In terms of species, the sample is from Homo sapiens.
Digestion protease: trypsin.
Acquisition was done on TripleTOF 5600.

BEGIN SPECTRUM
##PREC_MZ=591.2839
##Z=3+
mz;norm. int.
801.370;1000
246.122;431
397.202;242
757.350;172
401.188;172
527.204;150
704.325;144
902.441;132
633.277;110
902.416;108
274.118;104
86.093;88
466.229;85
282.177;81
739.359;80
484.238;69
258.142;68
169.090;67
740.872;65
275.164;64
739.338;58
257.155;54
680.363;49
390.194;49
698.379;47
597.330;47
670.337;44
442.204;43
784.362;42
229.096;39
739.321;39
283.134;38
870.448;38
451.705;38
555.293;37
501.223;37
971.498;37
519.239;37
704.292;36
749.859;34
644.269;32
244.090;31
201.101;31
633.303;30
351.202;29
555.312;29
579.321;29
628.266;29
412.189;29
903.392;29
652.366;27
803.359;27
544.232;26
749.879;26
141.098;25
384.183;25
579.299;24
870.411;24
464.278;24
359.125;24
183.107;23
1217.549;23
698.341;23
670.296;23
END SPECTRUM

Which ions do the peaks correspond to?
801.37 y7, 246.12 a2, 757.35 b7, 401.19 y7 2+, 527.20 internal PANED, 704.33 y6, 633.28 y5, 902.42 y8, 274.12 b2, 86.09 immonium L/I, 484.24 internal PALDS, 258.14 y2-NH3, 740.87 y14-H2O 2+, 739.34 b7-H2O, 390.19 y3, 442.20 b4, 784.36 y7-NH3, 870.45 b8, 451.71 y8 2+, 555.29 b5, 501.22 y4-H2O, 971.50 b9, 519.24 y4, 244.09 internal NE, 749.88 y14 2+, 384.18 internal TPAN, 1217.55 y11

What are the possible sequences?
C(cam)IPALDSLTPANEDQK
Est. probability: 0.99

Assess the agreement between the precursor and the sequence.
Theoretical m/z = 591.2892, thus error = -9.0 ppm.

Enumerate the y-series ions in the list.
y3, y4, y5, y6, y7, y8, y11 and y14.

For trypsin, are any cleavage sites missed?
None were missed.

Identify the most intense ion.
m/z 801.370 represents y7, namely the last 7 residues (PANEDQK), charge 1+.